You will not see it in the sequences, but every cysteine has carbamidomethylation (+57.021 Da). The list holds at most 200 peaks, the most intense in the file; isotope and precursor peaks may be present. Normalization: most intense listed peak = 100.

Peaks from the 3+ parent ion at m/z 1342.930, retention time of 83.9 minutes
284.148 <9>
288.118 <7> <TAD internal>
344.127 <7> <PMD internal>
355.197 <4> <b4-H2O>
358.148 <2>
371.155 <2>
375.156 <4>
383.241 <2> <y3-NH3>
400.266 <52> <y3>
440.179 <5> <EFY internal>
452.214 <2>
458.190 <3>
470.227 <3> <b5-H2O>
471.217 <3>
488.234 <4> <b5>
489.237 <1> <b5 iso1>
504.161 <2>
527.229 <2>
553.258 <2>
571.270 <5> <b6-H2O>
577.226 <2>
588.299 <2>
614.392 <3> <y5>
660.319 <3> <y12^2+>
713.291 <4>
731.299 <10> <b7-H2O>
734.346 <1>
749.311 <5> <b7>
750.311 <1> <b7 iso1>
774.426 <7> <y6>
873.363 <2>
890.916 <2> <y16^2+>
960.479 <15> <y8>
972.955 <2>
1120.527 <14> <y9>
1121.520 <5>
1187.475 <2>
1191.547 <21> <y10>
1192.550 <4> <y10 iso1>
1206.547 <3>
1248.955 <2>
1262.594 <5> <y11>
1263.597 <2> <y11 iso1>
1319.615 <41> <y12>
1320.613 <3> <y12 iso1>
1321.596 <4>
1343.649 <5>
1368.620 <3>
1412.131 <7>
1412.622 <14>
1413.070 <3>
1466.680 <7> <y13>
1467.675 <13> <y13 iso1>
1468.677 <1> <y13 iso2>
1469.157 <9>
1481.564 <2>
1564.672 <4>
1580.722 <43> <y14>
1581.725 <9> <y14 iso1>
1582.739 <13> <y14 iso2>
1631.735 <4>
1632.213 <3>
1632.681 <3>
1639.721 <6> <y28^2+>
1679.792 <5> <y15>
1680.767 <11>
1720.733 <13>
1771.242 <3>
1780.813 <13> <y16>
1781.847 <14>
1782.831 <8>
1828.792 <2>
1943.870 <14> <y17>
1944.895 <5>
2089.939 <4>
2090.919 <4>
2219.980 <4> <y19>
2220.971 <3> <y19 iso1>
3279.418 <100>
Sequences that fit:
* LSTADTCPMDLSSQNWEFYTVNFGAACGECTIPKR 90%
Modified residues: only the fixed ones; Molecular formula: C172H260N46O58S4; Calculated mass: 4025.7692 Da; Explained intensity: 56%; Source protein: Uncharacterized protein (SMACR_03622, A0A8S9A2C8); Position in protein: 48-82; Protein's organism: Sordaria macrospora; Residues the ladder does not order: L1-D5, T6-C7, P8-W16, E17-F18, G28-E29, T31-I32, P33-R35

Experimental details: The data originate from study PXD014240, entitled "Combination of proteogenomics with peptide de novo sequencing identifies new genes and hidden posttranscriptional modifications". Sample organism: Sordaria macrospora. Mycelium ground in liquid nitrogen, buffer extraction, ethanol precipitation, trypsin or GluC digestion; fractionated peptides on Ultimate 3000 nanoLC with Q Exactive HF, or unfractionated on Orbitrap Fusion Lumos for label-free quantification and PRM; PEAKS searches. Experimental condition: strain: R19027 (wild type); genotype: wild type; genome: PRJNA391581; material: mycelium; time: 7 days; medium: BMM liquid medium; method: trypsin digestion, pH 8. The protease here was trypsin.